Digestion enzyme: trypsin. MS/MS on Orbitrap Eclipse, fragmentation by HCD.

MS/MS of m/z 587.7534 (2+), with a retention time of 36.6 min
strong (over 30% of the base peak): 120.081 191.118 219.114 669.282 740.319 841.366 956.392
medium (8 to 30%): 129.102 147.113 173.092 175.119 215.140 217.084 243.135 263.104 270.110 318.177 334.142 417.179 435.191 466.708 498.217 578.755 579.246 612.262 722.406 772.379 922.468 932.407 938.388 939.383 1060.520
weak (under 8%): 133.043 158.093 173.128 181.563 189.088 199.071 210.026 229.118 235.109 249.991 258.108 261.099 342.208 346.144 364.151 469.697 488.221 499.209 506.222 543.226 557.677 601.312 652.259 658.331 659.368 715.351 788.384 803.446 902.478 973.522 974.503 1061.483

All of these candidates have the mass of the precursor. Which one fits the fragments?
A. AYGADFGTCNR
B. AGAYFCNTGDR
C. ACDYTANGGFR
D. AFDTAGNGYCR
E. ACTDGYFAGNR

Answer D: AFDTAGNGYCR. Per candidate, the matched b and y ions number 2 for A, 1 for B, 1 for C, 11 for D and 1 for E.

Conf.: 0.99
Matched peaks: imm. F 120.081; y1-NH3 158.093; internal TA 173.092; y1 175.119; internal DT-CO 189.088; a2 191.118; internal DT-H2O 199.071; internal DT 217.084; b2 219.114; internal FD-CO 235.109; y2-NH3 261.099; internal FD 263.104; b3 334.142; internal FDT-H2O 346.144; internal FDT 364.151; b4-H2O 417.179; b4 435.191; y9-H2O++ 469.697; b5-H2O 488.221; y4 498.217; b5 506.222; y10-H2O++ 543.226; precursor-H2O++ 578.755; precursor-NH3++ 579.246; y5 612.262; y6-NH3 652.259; y6 669.282; y7 740.319; y8 841.366; y9-H2O 938.388; y9-NH3 939.383; y9 956.392